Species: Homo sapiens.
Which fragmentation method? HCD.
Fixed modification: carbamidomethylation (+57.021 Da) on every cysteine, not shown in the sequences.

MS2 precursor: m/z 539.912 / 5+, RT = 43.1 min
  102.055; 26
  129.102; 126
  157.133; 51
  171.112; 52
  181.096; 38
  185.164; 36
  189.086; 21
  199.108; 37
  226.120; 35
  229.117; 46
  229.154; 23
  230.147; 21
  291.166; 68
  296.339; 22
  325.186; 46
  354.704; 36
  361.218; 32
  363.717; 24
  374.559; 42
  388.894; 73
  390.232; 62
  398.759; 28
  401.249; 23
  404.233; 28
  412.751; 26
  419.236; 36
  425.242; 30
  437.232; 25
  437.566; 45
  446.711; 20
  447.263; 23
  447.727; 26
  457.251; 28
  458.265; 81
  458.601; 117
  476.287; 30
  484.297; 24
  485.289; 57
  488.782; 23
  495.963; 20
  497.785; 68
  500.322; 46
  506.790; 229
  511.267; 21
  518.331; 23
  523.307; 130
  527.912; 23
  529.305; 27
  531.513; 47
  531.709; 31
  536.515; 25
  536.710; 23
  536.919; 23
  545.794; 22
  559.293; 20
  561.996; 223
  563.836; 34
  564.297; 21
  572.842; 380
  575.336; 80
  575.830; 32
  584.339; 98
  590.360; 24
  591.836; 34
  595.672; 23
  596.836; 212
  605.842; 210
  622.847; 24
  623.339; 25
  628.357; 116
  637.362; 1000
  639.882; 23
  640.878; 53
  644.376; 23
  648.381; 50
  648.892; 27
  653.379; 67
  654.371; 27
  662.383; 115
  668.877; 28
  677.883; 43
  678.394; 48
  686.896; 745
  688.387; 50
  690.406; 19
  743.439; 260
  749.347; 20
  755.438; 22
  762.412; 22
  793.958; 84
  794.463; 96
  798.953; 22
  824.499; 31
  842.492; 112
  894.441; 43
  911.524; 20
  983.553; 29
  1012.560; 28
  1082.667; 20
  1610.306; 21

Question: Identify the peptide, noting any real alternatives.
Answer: (+43.01)-TKKVPQVSTPTLVEVSRNLGKVGSK
Assignment confidence: secure

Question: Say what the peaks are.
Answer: imm(E) = 102.055 | y1-H2O = 129.102 | internal-LG = 171.112 | internal-TP-H2O = 181.096 | internal-ST = 189.086 | internal-TP = 199.108 | internal-PQ = 226.120 | internal-VE = 229.117 | y7^3+ = 230.147 | y3 = 291.166 | internal-VPQ = 325.186 | b6-NH3^2+ = 354.704 | y4 = 390.232 | b3 = 401.249 | b11^3+ = 404.233 | b7^2+ = 412.751 | y12^3+ = 425.242 | b8-H2O^2+ = 447.263 | internal-VSRN = 457.251 | y13^3+ = 458.265 | y13^3+ isotope = 458.601 | y14^3+ = 495.963 | b9-H2O^2+ = 497.785 | b4 = 500.322 | b9^2+ = 506.790 | y5 = 518.331 | y10^2+ = 523.307 | parent-NH3^5+ = 536.515 | y16^3+ = 561.996 | y11-H2O^2+ = 563.836 | y11^2+ = 572.842 | y17^3+ = 595.672 | b11-H2O^2+ = 596.836 | b11^2+ = 605.842 | y12-H2O^2+ = 628.357 | y12^2+ = 637.362 | b12-H2O^2+ = 653.379 | b12^2+ = 662.383 | y13-H2O^2+ = 677.883 | y13-NH3^2+ = 678.394 | y13^2+ = 686.896 | y14^2+ = 743.439 | y15^2+ = 793.958 | y15^2+ isotope = 794.463 | b7 = 824.499 | y16^2+ = 842.492 | b8 = 911.524 | b9 = 1012.560

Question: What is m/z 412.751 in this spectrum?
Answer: The ion b7^2+ gives the peak at m/z 412.751; it corresponds to the first 7 residues (TKKVPQV), charge 2+.

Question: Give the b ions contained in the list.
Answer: b3, b4, b7, b8, b9, b11 and b12.